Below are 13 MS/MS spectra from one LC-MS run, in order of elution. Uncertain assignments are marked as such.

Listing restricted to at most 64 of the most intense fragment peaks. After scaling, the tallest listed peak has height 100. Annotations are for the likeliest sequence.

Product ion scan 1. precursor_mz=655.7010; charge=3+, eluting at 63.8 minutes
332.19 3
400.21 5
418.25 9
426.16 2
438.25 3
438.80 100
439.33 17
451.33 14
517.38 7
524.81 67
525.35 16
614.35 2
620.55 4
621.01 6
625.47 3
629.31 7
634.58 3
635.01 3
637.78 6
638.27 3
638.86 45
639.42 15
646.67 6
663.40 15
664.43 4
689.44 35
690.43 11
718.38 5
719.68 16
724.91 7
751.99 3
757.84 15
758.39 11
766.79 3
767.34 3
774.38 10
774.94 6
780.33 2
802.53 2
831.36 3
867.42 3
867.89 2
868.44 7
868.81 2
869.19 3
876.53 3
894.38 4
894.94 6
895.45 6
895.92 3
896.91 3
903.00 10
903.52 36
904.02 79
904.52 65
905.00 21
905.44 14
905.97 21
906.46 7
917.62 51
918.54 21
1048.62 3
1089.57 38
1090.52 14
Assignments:
451.33 → y1
663.40 → y3
332.19 → y3(2+)
876.53 → y5
438.80 → y5(2+)
1048.62 → y7
524.81 → y7(2+)
638.86 → y9(2+)
724.91 → y11(2+)
774.38 → y12(2+)
418.25 → b1
517.38 → b2
689.44 → b4
802.53 → b5
917.62 → b6
1089.57 → b8
757.84 → b12(2+)
664.43 → y3 M+1
690.43 → b4 M+1
918.54 → b6 M+1
1090.52 → b8 M+1
Potential peptides:
1) [+304.2071]-LVGDLDGDGRPDK[+304.2071] (prob. 99%)
Modified residues: a TMTpro tag on the N-terminus and a TMTpro tag on K13
Mass error: -0.6 ppm
Bonds covered: 8 of 12
Protein match: VCBS repeat-containing protein (KY5_8032c, A0A291QMH7)

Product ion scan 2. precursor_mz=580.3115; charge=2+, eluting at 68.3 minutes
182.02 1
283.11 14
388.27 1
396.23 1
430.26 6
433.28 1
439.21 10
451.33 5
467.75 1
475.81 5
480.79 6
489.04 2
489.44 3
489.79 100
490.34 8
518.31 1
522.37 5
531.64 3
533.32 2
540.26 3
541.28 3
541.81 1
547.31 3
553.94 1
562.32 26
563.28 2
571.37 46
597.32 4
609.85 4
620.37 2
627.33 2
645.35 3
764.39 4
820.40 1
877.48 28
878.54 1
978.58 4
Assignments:
283.11 → y2
396.23 → y3
540.26 → y5
533.32 → b2
620.37 → b3
764.39 → b5
877.48 → b6
978.58 → b7
522.37 → y5-H2O
571.37 → p-H2O(2+)
878.54 → b6 M+1
Potential peptides:
1) [+304.2071]-DISGSLTY (prob. 99%)
Modified residues: a TMTpro tag on the N-terminus
Mass error: -0.7 ppm
Bonds covered: 5 of 7
Protein match: Maltose/maltodextrin ABC transporter, substrate binding periplasmic protein MalE (KY5_2223, A0A291Q685)

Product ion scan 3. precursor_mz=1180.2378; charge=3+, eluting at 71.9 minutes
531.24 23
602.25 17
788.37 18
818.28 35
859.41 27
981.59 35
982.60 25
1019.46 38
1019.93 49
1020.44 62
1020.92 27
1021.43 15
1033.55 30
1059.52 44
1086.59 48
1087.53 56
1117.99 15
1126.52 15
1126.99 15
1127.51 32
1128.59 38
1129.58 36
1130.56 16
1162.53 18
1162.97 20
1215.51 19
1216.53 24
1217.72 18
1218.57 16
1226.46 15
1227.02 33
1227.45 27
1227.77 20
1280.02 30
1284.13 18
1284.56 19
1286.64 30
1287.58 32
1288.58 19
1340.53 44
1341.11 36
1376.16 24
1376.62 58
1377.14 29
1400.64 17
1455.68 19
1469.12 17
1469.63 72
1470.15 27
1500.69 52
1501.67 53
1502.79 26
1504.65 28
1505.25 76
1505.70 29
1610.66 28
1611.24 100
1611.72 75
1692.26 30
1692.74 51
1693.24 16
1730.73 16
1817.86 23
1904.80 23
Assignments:
531.24 → y5
602.25 → y6
788.37 → y7
859.41 → y8
1086.59 → y11
1215.51 → y12
1286.64 → y13
1500.69 → y15
1280.02 → y26(2+)
981.59 → b5
1128.59 → b6
1020.44 → b16(2+)
1127.51 → b18(2+)
1162.97 → b19(2+)
1227.02 → b20(2+)
1284.56 → b22(2+)
1340.53 → b23(2+)
1376.62 → b24(2+)
1469.63 → b25(2+)
1504.65 → b26(2+)
1611.24 → b28(2+)
1117.99 → b18-H2O(2+)
818.28 → b11(2+) or b20(3+)
982.60 → b5 M+1
1501.67 → y15 M+1
Potential peptides:
1) [+304.2071]-VREYEFPN[+0.9840]TGHSSGGDTLAEGGLAWAPDGSR (prob. 65%)
2) [+304.2071]-VREYEFPNTGHSSGGDTLAEGGLAWAPDGSR picked at isotope +1 (prob. 25%)
The 1 Da shift has two readings: isotope or deamidation.
Protein match: Ig-like domain repeat protein (KY5_3740, A0A291QB17)

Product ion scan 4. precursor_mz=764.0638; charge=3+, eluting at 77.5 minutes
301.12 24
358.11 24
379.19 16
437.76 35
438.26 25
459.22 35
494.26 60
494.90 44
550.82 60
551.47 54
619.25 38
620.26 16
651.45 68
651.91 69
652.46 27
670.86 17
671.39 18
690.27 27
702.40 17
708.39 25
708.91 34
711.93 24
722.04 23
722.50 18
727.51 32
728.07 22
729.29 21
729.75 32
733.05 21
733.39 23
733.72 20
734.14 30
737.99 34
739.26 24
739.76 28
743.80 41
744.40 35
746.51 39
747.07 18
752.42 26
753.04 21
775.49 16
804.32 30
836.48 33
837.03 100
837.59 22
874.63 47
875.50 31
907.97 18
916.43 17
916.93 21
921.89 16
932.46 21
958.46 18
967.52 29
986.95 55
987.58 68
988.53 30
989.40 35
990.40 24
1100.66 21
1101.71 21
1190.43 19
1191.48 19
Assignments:
301.12 → y3
358.11 → y4
459.22 → y5
619.25 → y6
690.27 → y7
804.32 → y8
932.46 → y10
989.40 → y11
1190.43 → y13
775.49 → b6
874.63 → b7
987.58 → b8
1100.66 → b9
651.45 → b11(2+)
708.91 → b13(2+)
743.80 → b14(2+)
836.48 → b16(2+)
916.43 → b17(2+)
670.86 → b12-H2O(2+)
620.26 → y6 M+1
875.50 → b7 M+1
988.53 → b8 M+1
990.40 → y11 M+1
Potential peptides:
1) [+304.2071]-GGVVSAVILNSGGANAC[+57.0215]TGPQG (prob. 99%)
Modified residues: a TMTpro tag on the N-terminus and carbamidomethylation on C17
Mass error: -0.5 ppm
Bonds covered: 13 of 21
Protein match: Arginine biosynthesis bifunctional protein ArgJ (argJ, A0A291Q4D9)

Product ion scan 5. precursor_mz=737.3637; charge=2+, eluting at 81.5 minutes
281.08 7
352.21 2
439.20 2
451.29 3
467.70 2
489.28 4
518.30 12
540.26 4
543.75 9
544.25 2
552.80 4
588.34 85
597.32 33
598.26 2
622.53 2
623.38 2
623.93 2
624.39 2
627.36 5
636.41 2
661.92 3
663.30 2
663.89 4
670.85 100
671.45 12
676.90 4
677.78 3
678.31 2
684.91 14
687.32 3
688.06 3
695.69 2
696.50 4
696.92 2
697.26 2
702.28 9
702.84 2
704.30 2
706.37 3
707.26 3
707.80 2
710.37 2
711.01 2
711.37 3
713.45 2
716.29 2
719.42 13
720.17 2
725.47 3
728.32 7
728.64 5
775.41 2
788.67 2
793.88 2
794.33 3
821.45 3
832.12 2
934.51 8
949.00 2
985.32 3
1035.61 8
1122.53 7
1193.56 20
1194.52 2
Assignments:
281.08 → y2
439.20 → y4
540.26 → y5
985.32 → y9
489.28 → b2
706.37 → b4
821.45 → b5
934.51 → b6
1035.61 → b7
1122.53 → b8
1193.56 → b9
678.31 → a4
728.32 → p-H2O(2+)
1194.52 → b9 M+1
Potential peptides:
1) [+304.2071]-AIC[+57.0215]GDLTSAFD (prob. 90%)
Modified residues: a TMTpro tag on the N-terminus and carbamidomethylation on C3
Mass error: -0.9 ppm
Bonds covered: 7 of 10
Protein match: phospholipase C (KY5_7016, A0A291QKM9)

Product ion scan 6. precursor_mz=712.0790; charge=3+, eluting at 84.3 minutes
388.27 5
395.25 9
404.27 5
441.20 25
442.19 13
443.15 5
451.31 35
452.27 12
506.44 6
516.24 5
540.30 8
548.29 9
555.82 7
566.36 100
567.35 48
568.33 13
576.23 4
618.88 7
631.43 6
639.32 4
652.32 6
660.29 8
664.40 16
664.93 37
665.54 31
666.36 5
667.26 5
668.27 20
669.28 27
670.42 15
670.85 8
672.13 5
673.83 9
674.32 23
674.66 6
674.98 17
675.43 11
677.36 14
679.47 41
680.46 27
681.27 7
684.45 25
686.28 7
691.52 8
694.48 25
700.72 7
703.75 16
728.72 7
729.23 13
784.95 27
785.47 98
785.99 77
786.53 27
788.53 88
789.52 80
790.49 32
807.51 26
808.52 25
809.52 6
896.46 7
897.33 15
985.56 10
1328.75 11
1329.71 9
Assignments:
451.31 → y1
566.36 → y2
679.47 → y3
807.51 → y4
404.27 → y4(2+)
674.32 → y9(2+)
788.53 → b5
664.40 → b10(2+)
728.72 → b11(2+)
784.95 → b12(2+)
1328.75 → y9-H2O
548.29 → b8-H2O(2+) or y2-H2O
452.27 → y1 M+1
567.35 → y2 M+1
1329.71 → y9-H2O M+1
Potential peptides:
1) [+304.2071]-EIAGIPVEDVQLDK[+304.2071] (prob. 99%)
Modified residues: a TMTpro tag on the N-terminus and a TMTpro tag on K14
Mass error: -1.2 ppm
Bonds covered: 5 of 13
Protein match: Acyl carrier protein (acpP, A0A291Q7K8)

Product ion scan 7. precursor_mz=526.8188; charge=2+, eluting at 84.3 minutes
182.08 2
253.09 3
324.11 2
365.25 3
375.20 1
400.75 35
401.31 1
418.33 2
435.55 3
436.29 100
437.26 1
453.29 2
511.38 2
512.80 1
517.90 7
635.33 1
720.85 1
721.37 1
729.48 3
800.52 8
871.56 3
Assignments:
182.08 → y1
253.09 → y2
324.11 → y3
418.33 → b1
729.48 → b4
800.52 → b5
871.56 → b6
517.90 → p-H2O(2+)
Potential peptides:
1) [+304.2071]-LPTIAAY (prob. 90%)
Modified residues: a TMTpro tag on the N-terminus
Mass error: -0.7 ppm
Bonds covered: 4 of 6

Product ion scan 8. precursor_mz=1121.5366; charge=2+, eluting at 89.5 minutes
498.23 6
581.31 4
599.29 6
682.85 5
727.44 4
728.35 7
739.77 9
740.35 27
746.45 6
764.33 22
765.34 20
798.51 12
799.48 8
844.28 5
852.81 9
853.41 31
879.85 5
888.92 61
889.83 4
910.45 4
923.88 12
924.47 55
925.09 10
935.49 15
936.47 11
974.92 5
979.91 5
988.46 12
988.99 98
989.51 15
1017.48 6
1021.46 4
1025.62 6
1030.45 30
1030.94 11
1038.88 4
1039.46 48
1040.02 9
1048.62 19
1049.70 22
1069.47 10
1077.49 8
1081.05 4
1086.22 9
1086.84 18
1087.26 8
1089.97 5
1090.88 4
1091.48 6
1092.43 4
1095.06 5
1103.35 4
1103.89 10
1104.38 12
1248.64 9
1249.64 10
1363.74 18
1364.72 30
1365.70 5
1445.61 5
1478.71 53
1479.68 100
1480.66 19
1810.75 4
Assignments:
764.33 → y7
727.44 → b3
798.51 → b4
935.49 → b5
1048.62 → b6
1248.64 → b8
1363.74 → b9
1478.71 → b10
853.41 → b12(2+)
888.92 → b13(2+)
923.88 → b14(2+)
988.46 → b15(2+)
1039.46 → b16(2+)
746.45 → y7-H2O
799.48 → b4 M+1
936.47 → b5 M+1
Potential peptides:
1) [+304.2071]-QFFAHLAEDDPEAAETF (prob. 99%)
Modified residues: a TMTpro tag on the N-terminus
Mass error: +1.6 ppm
Bonds covered: 12 of 16
Protein match: O-methyltransferase (KY5_6672c, A0A291QIR9)

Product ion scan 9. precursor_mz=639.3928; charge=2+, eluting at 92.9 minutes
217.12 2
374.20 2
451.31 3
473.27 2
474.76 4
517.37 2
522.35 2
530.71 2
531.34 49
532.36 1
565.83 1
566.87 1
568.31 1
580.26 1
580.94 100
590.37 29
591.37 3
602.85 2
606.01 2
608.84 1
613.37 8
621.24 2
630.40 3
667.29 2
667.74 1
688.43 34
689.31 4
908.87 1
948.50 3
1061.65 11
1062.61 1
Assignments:
217.12 → y2
590.37 → y5
688.43 → b4
948.50 → b6
1061.65 → b7
630.40 → p-H2O(2+)
591.37 → y5 M+1
689.31 → b4 M+1
1062.61 → b7 M+1
Potential peptides:
1) [+304.2071]-QVGVPYIVV (prob. 99%)
Modified residues: a TMTpro tag on the N-terminus
Mass error: -0.4 ppm
Bonds covered: 3 of 8
Protein match: Elongation factor Tu (tuf, A0A291QDM5)

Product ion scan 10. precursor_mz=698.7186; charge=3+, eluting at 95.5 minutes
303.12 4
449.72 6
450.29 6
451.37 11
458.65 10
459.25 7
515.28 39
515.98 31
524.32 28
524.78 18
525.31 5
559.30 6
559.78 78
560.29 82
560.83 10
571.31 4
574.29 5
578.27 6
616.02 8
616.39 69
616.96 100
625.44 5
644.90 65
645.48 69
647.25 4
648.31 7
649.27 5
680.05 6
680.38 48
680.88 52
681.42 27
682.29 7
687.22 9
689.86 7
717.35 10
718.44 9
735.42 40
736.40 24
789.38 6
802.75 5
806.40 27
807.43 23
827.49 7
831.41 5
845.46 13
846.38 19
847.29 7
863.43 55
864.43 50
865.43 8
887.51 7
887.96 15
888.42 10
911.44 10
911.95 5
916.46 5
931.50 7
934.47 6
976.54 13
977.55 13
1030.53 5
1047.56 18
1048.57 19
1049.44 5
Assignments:
735.42 → y7
806.40 → y8
863.43 → y9
976.54 → y10
574.29 → b3
934.47 → b7
560.29 → b9(2+)
616.39 → b10(2+)
644.90 → b11(2+)
680.88 → b12(2+)
887.96 → b16(2+)
303.12 → y3-H2O
717.35 → y7-H2O
789.38 → y8-NH3
845.46 → y9-H2O
846.38 → y9-NH3
916.46 → b7-H2O
524.32 → b8(2+) or y11(2+)
1047.56 → y11 or b8
736.40 → y7 M+1
847.29 → y9-NH3 M+1
Potential peptides:
1) [+304.2071]-VAVGDSTIAIGAPFGLSNT (prob. 90%)
Modified residues: a TMTpro tag on the N-terminus
Mass error: +0.5 ppm
Bonds covered: 7 of 18
Protein match: Putative protease (KY5_3968c, A0A291QBV5)

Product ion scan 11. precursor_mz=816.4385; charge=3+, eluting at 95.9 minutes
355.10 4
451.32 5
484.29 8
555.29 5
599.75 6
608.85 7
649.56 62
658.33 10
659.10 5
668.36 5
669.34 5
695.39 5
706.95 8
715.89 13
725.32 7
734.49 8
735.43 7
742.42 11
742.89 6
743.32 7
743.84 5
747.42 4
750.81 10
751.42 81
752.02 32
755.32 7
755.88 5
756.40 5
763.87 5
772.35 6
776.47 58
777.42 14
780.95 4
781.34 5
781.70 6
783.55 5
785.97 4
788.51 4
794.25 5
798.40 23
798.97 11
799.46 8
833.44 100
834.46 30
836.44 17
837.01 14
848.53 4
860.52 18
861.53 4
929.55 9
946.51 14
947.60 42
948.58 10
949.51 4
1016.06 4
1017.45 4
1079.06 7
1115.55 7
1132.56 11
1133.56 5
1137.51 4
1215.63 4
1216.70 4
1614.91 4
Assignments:
776.47 → y6
833.44 → y7
946.51 → y8
1017.45 → y9
1132.56 → y10
750.81 → y14(2+)
747.42 → b4
860.52 → b5
947.60 → b6
1216.70 → b9
715.89 → b11(2+)
1614.91 → b13
836.44 → b14(2+)
929.55 → b6-H2O
649.56 → b10-H2O(2+)
706.95 → b11-H2O(2+)
798.97 → b13-H2O(2+)
777.42 → y6 M+1
834.46 → y7 M+1
861.53 → b5 M+1
948.58 → b6 M+1
1133.56 → y10 M+1
Potential peptides:
1) [+304.2071]-IAEELSPATVDALGPDFEIR (prob. 99%)
Modified residues: a TMTpro tag on the N-terminus
Mass error: +0.8 ppm
Bonds covered: 9 of 19

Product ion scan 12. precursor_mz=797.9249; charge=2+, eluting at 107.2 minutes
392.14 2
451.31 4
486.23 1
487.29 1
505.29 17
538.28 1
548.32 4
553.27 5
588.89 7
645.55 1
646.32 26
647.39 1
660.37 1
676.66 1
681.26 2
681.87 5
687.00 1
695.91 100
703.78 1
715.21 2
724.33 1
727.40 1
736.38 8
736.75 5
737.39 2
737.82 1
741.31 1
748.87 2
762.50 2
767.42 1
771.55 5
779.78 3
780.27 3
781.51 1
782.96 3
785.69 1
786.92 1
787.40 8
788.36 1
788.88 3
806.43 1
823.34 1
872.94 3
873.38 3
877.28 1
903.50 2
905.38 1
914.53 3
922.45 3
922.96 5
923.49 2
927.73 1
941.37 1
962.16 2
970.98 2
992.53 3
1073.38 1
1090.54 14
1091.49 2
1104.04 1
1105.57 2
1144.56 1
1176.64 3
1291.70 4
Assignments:
1090.54 → y10
392.14 → b1
505.29 → b2
992.53 → b7
1176.64 → b9
1291.70 → b10
788.88 → p-H2O(2+)
1091.49 → y10 M+1
Potential peptides:
1) [+304.2071]-SIPGFGELADVW (prob. 90%)
Modified residues: a TMTpro tag on the N-terminus
Mass error: -0.7 ppm
Bonds covered: 5 of 11
Protein match: Enoyl-[acyl-carrier-protein] reductase [NADH] (KY5_1719c, A0A291Q5H1)

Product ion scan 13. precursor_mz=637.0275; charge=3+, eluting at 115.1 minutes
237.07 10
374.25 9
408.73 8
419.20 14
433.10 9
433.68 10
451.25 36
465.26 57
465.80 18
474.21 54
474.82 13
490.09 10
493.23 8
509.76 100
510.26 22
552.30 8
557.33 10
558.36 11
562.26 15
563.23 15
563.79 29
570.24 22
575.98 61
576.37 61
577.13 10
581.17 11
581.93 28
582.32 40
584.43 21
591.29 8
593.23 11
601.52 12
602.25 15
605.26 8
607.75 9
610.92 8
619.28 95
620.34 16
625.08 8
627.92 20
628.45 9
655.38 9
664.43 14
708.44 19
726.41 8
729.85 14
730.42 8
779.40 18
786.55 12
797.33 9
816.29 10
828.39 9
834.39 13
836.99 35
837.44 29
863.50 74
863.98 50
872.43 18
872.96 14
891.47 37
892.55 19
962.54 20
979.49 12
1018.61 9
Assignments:
237.07 → y2
451.25 → y4
582.32 → y5
891.47 → y8
962.54 → y9
834.39 → b5
1018.61 → b7
509.76 → b7(2+)
558.36 → b8(2+)
664.43 → b10(2+)
729.85 → b11(2+)
786.55 → b12(2+)
836.99 → b13(2+)
872.43 → b14(2+)
863.50 → b14-H2O(2+)
892.55 → y8 M+1
Potential peptides:
1) [+304.2071]-IAEESIAPVLMLTAF (prob. 90%)
Modified residues: a TMTpro tag on the N-terminus
Mass error: +0.2 ppm
Bonds covered: 9 of 14

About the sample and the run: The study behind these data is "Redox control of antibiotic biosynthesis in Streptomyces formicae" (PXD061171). Organism(s): Streptomyces formicae. Recorded for this sample: material: whole-cell biomass; medium: SFM agar; time: 5 days growth. Digestion: trypsin. Measured on Orbitrap Eclipse (CID). Fragment masses are of low resolution, good to about 0.5 m/z.